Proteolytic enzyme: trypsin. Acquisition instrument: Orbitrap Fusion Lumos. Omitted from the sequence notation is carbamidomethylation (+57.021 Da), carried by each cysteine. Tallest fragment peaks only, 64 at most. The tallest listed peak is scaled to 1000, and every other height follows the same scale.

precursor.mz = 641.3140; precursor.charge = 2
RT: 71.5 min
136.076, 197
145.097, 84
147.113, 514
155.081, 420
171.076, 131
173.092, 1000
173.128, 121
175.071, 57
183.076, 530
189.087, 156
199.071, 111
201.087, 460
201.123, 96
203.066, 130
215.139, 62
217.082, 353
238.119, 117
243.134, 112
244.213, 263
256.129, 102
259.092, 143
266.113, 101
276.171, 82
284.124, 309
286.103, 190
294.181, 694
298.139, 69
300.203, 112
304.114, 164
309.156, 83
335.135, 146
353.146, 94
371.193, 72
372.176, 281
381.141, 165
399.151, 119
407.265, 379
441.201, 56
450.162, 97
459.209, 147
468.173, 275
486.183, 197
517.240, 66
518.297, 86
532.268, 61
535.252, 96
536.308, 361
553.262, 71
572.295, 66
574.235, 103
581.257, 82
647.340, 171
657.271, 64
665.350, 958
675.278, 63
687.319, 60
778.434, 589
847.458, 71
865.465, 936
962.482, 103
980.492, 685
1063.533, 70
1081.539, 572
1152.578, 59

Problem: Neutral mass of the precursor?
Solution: Taking the proton mass 1.00728 off the m/z and then multiplying by 2 gives 1280.613 Da.

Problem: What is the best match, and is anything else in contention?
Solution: EATDSIEELFK
Probability: 0.99

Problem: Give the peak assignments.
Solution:
147.113 → y1
173.092 → a2
173.128 → SI-CO internal
175.071 → DS-CO internal
183.076 → b2-H2O
189.087 → TD-CO internal
199.071 → TD-H2O internal
201.087 → b2
201.123 → SI internal
203.066 → DS internal
215.139 → IE-CO internal
217.082 → TD internal
243.134 → IE internal
259.092 → EE internal
276.171 → y2-H2O
284.124 → b3-H2O
286.103 → TDS-H2O internal
294.181 → y2
304.114 → TDS internal
372.176 → IEE internal
399.151 → b4-H2O
407.265 → y3
459.209 → SIEE internal
486.183 → b5-H2O
518.297 → y4-H2O
532.268 → y9-H2O²⁺
536.308 → y4
647.340 → y5-H2O
665.350 → y5
778.434 → y6
847.458 → y7-H2O
865.465 → y7
962.482 → y8-H2O
980.492 → y8
1063.533 → y9-H2O
1081.539 → y9
1152.578 → y10

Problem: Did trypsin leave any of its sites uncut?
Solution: No missed sites.